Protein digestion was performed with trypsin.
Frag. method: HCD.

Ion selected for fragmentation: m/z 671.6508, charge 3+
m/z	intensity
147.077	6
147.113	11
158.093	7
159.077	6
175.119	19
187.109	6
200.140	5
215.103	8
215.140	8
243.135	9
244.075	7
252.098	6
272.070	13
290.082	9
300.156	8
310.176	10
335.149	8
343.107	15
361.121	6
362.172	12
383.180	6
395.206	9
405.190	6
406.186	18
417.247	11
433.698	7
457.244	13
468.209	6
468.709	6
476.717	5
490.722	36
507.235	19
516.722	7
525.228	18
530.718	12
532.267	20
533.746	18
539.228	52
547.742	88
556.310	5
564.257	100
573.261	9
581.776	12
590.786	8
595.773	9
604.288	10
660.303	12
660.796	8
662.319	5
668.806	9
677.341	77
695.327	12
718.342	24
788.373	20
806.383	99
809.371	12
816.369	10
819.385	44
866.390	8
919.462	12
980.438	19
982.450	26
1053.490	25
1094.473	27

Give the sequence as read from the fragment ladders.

Precursor record: m/z 671.6508 | charge 3+ | neutral mass 2011.931 Da.

y series from the C-terminal end, starting value H2O + H+ (19.018):
y1 175.119: +156.101 = R
y(n) 335.149: +160.030 = possibly C(+57.02)
y(n) 406.186: +71.037 = A
y(n) 507.235: +101.049 = T
y(n) 564.257: +57.022 = G
y(n) 677.341: +113.084 = L/I
y(n) 806.383: +129.042 = E
y(n) 919.462: +113.079 = L/I
Going from the last y ion to the whole peptide (MH+): 1093.48 = a gap that this step does not resolve

For the b series, read from the N-terminus and start from a proton (1.007):
b2 159.077: +158.070 = a gap that may be A + S, or G + T (this step gives no order)
b4 395.206: +236.129 = a gap that may be H + V (this step gives no order)
b5 532.267: +137.061 = H
b6 695.327: +163.060 = Y
b7 809.371: +114.044 = N
b8 866.390: +57.019 = G
b9 980.438: +114.048 = N
b10 1094.473: +114.035 = N

From these steps alone: (158.070 Da)(236.129 Da)HYNGNNLELGTA(160.030 Da)R. Each L may be isoleucine.

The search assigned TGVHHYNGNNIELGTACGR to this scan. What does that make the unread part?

Gap 158.070 -> TG (158.069)
Gap 236.129 -> VH (236.127)
Gap 160.030 -> CG (160.031)
Calculated mass 2011.928 Da; observed 2011.931 Da.

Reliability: 99%
Annotated peaks: [(158.093, "y1-17"), (159.077, "b2"), (175.119, "y1"), (215.140, "int. IE-28"), (243.135, "int. IE"), (300.156, "int. ELG"), (335.149, "y3"), (395.206, "b4"), (405.190, "b7(2+)"), (406.186, "y4"), (433.698, "b8(2+)"), (490.722, "b9(2+)"), (507.235, "y5"), (532.267, "b5"), (539.228, "b10-17(2+)"), (547.742, "b10(2+)"), (564.257, "y6"), (595.773, "b11-17(2+)"), (604.288, "b11(2+)"), (668.806, "b12(2+)"), (677.341, "y7"), (695.327, "b6"), (788.373, "y8-18"), (806.383, "y8"), (809.371, "b7"), (866.390, "b8"), (919.462, "y9"), (980.438, "b9"), (1094.473, "b10")]